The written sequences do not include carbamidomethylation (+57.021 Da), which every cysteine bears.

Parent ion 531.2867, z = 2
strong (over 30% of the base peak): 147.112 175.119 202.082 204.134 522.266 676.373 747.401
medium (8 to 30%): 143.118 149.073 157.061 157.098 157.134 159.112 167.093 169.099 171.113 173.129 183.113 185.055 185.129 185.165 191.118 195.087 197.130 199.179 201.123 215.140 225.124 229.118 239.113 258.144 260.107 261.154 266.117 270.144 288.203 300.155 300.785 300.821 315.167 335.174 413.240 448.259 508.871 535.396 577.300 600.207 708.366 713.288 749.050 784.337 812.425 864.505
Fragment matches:
mz,ion
147.112,y1 +K
204.134,y2 +G
335.174,y3 +M
448.259,y4 +I
577.300,y5 +E
676.373,y6 +V
747.401,y7 +A
202.082,b2 +SN
315.167,b3 +I
185.055,b2-17
300.155,int. AVE
413.240,int. IAVE
Putative IDs:
1. SNIAVEIMGK, 99%
Modified residues: none
Molecular formula: C45H80N12O15S
Matched intensity: 34%
Order not fixed by the main ion series: S1-N2

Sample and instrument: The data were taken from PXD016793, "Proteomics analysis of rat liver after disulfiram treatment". Origin (species): Rattus norvegicus. Sample details: strain: Sprague-Dawley; material: liver; treatment: none (standard diet alone); dose: 0 mg/kg body weight; medium: standard diet; time: 12 weeks. Peptides were generated by digestion with trypsin. The measurements used Q Exactive as the mass spectrometer and HCD for fragmentation.